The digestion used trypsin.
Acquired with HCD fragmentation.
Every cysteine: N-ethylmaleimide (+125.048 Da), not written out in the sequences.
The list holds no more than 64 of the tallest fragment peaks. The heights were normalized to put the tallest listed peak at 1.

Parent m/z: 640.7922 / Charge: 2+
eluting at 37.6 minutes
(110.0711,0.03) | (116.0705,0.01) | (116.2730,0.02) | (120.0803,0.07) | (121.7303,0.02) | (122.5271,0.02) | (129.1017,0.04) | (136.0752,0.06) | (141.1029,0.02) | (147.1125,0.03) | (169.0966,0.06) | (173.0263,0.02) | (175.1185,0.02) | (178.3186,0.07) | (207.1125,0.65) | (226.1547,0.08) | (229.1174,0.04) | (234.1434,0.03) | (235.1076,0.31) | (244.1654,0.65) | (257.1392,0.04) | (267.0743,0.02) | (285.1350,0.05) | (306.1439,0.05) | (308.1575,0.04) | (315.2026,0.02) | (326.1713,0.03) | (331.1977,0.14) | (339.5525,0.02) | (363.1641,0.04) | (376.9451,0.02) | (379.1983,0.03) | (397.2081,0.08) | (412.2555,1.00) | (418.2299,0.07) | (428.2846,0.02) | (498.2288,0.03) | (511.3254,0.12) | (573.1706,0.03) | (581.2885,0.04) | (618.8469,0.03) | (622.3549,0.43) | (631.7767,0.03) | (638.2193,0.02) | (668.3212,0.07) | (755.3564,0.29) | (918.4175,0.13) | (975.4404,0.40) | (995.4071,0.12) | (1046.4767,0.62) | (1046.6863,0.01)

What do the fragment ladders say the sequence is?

The 2+ precursor ion, m/z 640.7922, has neutral mass 1279.570 Da.

For the y series, read from the C-terminus and start from water plus a proton (19.018):
y1 147.1125: +128.0947 = K
y2 234.1434: +87.0309 = S
y3 331.1977: +97.0543 = P
y4 418.2299: +87.0322 = S
y5 581.2885: +163.0586 = Y
y6 668.3212: +87.0327 = S
y7 755.3564: +87.0352 = S
y8 918.4175: +163.0611 = Y
y9 975.4404: +57.0229 = G
y10 1046.4767: +71.0363 = A
Whole peptide (MH+) minus the last y ion: 234.10 = a mass that would fit A + Y, or F + S, or H + P

b ions in order from the N-terminus, measured from a proton (1.007):
b2 235.1076: +234.1003 = a mass that would fit A + Y, or F + S, or H + P
b3 306.1439: +71.0363 = A
b4 363.1641: +57.0202 = G

These steps get as far as {234.1003}AGYSSYSPSK, leaving the gaps open.

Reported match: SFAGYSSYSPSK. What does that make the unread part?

234.1003 Da is SF, whose residues add up to 234.100.
The peptide's calculated mass is 1279.572 Da.

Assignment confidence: confident, 99%
What each peak is:
- 147.1125: y1
- 234.1434: y2
- 331.1977: y3
- 418.2299: y4
- 581.2885: y5
- 668.3212: y6
- 755.3564: y7
- 918.4175: y8
- 975.4404: y9
- 1046.4767: y10
- 235.1076: b2
- 306.1439: b3
- 363.1641: b4
- 129.1017: y1-H2O
- 207.1125: a2
- 120.0803: Imm-F
- 136.0752: Imm-Y